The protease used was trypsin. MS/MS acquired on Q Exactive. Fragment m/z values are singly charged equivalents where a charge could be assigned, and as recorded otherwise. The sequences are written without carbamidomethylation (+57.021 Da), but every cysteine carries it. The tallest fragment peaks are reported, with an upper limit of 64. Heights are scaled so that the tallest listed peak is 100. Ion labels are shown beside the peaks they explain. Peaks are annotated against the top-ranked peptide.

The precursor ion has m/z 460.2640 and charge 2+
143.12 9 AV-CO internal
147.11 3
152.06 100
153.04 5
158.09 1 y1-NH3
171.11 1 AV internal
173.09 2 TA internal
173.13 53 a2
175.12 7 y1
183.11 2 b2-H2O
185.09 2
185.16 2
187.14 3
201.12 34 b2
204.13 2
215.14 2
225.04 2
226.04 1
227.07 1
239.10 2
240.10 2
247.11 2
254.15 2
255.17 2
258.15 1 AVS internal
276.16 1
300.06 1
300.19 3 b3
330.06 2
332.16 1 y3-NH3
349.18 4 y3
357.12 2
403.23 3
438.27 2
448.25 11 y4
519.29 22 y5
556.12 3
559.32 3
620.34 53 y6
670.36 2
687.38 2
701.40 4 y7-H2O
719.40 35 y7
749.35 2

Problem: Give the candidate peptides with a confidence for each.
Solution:
1. SLVTAVSSR | confident

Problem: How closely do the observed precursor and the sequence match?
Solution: Calculated m/z: 460.2640; error: 0.0 ppm.